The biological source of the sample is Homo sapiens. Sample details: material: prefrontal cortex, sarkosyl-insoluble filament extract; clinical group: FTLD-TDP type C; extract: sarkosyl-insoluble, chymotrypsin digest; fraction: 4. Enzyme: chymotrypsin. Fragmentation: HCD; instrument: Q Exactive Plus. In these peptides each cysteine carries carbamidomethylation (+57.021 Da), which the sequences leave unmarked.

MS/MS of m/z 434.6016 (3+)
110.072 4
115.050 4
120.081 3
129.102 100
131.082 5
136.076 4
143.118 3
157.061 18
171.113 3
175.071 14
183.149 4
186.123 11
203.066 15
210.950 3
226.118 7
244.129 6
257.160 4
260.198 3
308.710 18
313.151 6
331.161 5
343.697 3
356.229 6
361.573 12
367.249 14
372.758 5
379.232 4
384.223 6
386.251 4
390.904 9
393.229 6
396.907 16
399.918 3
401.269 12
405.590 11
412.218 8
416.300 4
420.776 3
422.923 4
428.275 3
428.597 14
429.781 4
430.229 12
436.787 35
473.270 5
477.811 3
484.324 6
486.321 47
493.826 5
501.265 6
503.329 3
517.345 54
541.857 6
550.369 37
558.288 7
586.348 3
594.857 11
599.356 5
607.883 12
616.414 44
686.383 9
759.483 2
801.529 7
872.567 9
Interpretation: SDKVAGKVTRKL
Certainty: 99%
Mods: none
Molecular formula: C56H104N18O17
Precursor error: +0.2 ppm
Bond coverage: 10 of 11
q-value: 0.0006
From protein: Kinesin-like protein KIF21A (KIF21A, Q7Z4S6)
Protein positions: 841-852
Specificity: one end was not made by the enzyme
Order not fixed by the main ion series: K11-L12
Fragment annotation: [(260.20, "y2"), (416.30, "y3"), (517.35, "y4"), (616.41, "y5"), (308.71, "y5(2+)"), (372.76, "y6(2+)"), (801.53, "y7"), (401.27, "y7(2+)"), (872.57, "y8"), (436.79, "y8(2+)"), (486.32, "y9(2+)"), (550.37, "y10(2+)"), (367.25, "y10(3+)"), (607.88, "y11(2+)"), (405.59, "y11(3+)"), (203.07, "b2"), (331.16, "b3"), (430.23, "b4"), (501.27, "b5"), (558.29, "b6"), (686.38, "b7"), (343.70, "b7(2+)"), (393.23, "b8(2+)"), (428.28, "y8-17(2+)"), (477.81, "y9-17(2+)"), (541.86, "y10-17(2+)"), (313.15, "b3-18"), (412.22, "b4-18"), (384.22, "b8-18(2+)"), (175.07, "a2"), (473.27, "a5"), (428.60, "precursor-18(3+)"), (143.12, "internal-VA-28"), (171.11, "internal-VA"), (186.12, "internal-GK"), (244.13, "internal-DK"), (257.16, "internal-AGK"), (356.23, "internal-KVAG"), (386.25, "internal-TRK")]